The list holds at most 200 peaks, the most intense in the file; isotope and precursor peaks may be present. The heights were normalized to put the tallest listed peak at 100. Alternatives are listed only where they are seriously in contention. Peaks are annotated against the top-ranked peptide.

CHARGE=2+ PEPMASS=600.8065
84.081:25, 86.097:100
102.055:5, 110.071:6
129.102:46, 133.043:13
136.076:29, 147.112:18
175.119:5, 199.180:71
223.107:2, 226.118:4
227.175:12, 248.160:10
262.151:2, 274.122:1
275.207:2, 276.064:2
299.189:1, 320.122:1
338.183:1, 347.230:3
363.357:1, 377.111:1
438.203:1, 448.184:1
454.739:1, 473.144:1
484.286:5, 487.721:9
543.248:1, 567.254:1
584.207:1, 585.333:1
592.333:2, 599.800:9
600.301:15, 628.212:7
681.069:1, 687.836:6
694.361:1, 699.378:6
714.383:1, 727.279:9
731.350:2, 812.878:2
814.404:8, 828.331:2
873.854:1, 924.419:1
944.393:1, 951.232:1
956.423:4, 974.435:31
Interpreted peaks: 147.112: y1, 248.160: y2, 347.230: y3, 484.286: y4, 585.333: y5, 699.378: y6, 814.404: y7, 974.435: y8, 487.721: y8 2+, 227.175: b2, 129.102: y1-H2O, 956.423: y8-H2O, 199.180: a2, 274.122: int(IC[Carbamidomethyl]), 276.064: int(C[Carbamidomethyl]D), 338.183: int(THV), 84.081: imm K-NH3, 86.097: imm L/I, 110.071: imm H, 133.043: imm C(cam)
Best match: LIC[Carbamidomethyl]DNTHVTK
Estimated probability: 99%
Lower-ranked matches: none
Modifications: carbamidomethylation on C3; Calculated mass: 1199.5969 Da; Error: +1.3 ppm; Explained intensity: 75%; Observed mass: 1199.598 Da

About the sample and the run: The biological source of the sample is Capra hircus. Genome-centric metaproteomics of rumen fluid from lactating cattle and goats fed a control diet or a diet supplemented with corn oil and wheat starch, to describe the metabolic niches of rumen protozoa (ciliates) relative to bacteria and their link to methane emission. This dataset holds goat rumen fluid metaproteomes. The digestion used trypsin. Note that the instrument was Q Exactive HF.